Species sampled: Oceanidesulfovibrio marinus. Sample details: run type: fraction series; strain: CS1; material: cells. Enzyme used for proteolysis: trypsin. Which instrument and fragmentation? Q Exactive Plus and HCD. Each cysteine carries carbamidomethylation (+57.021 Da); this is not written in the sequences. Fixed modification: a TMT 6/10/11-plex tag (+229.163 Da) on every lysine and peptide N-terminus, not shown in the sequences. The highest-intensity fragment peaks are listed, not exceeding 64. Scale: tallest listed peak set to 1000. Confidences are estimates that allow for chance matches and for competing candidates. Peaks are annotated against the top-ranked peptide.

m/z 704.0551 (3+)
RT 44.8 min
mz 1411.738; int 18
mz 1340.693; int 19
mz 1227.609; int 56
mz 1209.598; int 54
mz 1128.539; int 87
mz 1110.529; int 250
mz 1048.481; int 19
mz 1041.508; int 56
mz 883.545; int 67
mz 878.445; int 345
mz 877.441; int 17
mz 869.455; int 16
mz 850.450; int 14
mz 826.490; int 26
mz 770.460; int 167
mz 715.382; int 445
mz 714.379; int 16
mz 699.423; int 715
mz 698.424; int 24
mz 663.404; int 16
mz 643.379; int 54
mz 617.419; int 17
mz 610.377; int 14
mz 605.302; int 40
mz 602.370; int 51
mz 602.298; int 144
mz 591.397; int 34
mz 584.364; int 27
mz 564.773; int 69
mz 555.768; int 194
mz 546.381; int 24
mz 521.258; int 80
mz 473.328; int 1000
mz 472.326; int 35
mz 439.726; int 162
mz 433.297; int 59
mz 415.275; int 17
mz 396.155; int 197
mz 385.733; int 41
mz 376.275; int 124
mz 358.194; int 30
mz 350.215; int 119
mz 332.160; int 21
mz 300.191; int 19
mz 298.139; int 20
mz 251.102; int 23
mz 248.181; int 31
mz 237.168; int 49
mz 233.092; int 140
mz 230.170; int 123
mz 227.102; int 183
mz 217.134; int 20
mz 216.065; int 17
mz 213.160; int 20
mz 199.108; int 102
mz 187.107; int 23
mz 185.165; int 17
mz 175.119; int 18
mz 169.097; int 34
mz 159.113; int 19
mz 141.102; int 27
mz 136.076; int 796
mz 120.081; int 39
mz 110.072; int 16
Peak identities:
- y1+ +K, 376.275
- y2+ +P, 473.328
- y2++, 237.168
- y3+ +E, 602.370
- y4+ +P, 699.423
- y4++, 350.215
- y5+ +A, 770.460
- y5++, 385.733
- y6+ +I, 883.545
- b4+, 602.298
- b5+ +I, 715.382
- b6+ +Y, 878.445
- b7+ +Y, 1041.508
- b8+ +S, 1128.539
- b9+ +V, 1227.609
- b10+ +I, 1340.693
- b11+ +A, 1411.738
- y3-H2O+, 584.364
- b8-H2O+, 1110.529
- b9-H2O+, 1209.598
- a6+, 850.450
- AP-CO internal, 141.102
- SV-CO internal, 159.113
- AP internal, 169.097
- VI-CO internal, 185.165
- SV internal, 187.107
- PE-CO internal, 199.108
- VI internal, 213.160
- PE internal, 227.102
- YS-H2O internal, 233.092
- YS internal, 251.102
- APE internal, 298.139
- SVI internal, 300.191
- immonium Y, 136.076
- intact tag, 230.170
Candidates:
#1 EGADIYYSVIAPEPK (confidence 99%)
Molecular formula: C92[13C]8H154N18[15N]2O29 | Intensity explained: 80% | Backbone bonds with an ion: 11 of 14 | Protein match: (Fe-S)-binding protein (DQK91_09065, A0A6P1ZGE9) | Precursor neutral mass: 2109.143 Da | Order taken from the database: E1-D4